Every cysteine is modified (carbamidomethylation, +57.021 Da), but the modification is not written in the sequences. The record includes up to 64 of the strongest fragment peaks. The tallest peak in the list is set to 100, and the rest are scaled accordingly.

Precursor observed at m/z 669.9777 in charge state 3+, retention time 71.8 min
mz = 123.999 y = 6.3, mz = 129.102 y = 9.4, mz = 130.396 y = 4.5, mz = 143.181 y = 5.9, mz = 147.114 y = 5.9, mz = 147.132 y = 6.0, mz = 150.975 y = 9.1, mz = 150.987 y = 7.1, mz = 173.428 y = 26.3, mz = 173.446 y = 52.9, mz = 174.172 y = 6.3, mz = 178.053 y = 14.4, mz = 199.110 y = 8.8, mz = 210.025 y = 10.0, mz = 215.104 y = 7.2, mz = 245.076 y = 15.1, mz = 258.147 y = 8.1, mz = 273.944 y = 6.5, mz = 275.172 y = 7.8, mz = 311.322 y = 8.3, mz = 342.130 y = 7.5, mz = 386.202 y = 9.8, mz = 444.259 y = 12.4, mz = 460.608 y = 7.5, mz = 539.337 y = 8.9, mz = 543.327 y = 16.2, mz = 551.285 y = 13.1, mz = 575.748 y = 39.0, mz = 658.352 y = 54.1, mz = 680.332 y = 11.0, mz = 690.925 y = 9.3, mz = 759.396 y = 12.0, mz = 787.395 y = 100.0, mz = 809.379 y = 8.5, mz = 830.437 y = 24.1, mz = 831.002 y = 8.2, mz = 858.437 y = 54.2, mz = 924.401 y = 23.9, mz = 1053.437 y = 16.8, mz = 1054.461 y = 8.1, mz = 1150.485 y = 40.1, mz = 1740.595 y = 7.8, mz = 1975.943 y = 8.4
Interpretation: RSSLVDEAPEDEEFEQK
Confidence: almost certain
Elemental formula: C84H130N22O35
Mass error: +2.2 ppm
Share of listed intensity explained: 67%
Cleavages seen: 12 of 16
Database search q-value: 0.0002
Protein: Pericentriolar material 1 protein (Pcm1, Q9R0L6)
Position in protein: 643-659
Taxon: Mus musculus
Measured neutral mass: 2006.911 Da
Peak identities:
  787.395 b7
  858.437 b8
  658.352 b6
  1150.485 y9
  575.748 y9²⁺
  830.437 a8
  924.401 y7
  1053.437 y8
  543.327 b5
  245.076 int(DE)
  551.285 y4
  444.259 b4
  680.332 y5
  386.202 y3-H2O
  129.102 y1-H2O
  809.379 y6
  258.147 y2-NH3
  275.172 y2
  342.130 int(PED)
  215.104 int(VD)
  147.114 y1

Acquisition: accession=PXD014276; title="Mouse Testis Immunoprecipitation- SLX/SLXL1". The specimen is from Mus musculus. Experimental condition: material: testis lysate; treatment: SLX/SLXL1 antibody immunoprecipitation. Proteolysis was carried out with trypsin. Fragment ions were generated by HCD.